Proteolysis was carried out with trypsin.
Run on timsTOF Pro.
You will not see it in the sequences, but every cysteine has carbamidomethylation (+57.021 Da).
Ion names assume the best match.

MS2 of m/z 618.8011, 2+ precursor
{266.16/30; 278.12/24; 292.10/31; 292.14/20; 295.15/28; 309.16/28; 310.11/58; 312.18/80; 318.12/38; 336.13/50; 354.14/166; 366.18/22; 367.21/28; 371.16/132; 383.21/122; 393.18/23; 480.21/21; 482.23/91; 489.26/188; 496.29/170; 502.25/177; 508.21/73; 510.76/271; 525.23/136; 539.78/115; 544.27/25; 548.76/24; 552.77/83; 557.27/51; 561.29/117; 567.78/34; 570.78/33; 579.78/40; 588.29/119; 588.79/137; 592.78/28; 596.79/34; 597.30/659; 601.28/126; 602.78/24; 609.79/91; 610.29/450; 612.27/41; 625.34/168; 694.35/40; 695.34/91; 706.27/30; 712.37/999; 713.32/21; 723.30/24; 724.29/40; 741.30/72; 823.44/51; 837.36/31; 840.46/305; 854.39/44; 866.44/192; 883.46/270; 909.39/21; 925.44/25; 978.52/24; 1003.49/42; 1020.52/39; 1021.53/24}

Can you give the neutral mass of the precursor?
Multiplying (m/z − 1.00728) by 2 gives a neutral mass of 1235.588 Da.

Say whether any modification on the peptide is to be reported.
Yep: carbamylation on K4.

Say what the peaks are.
312.18: y2; 383.21: y3; 496.29: y4; 625.34: y5; 712.37: y6; 883.46: y7; 1020.52: y8; 510.76: y8^2; 561.29: y9^2; 354.14: b3; 525.23: b4; 612.27: b5; 741.30: b6; 371.16: b6^2; 854.39: b7; 925.44: b8; 295.15: y2-17; 366.18: y3-17; 694.35: y6-18; 695.34: y6-17; 866.44: y7-17; 1003.49: y8-17; 502.25: y8-17^2; 552.77: y9-17^2; 336.13: b3-18; 508.21: b4-17; 723.30: b6-18; 724.29: b6-17; 837.36: b7-17; 713.32: a6; 609.79: parent-18^2; 610.29: parent-17^2; 309.16: int(HK(+43.01))

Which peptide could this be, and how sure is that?
DTHK(+43.01)SEIAHR (very likely, 90%)

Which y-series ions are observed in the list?
y2, y3, y4, y5, y6, y7, y8 and y9.

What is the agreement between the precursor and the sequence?
The error is -10.5 ppm, given a calculated m/z of 618.8076.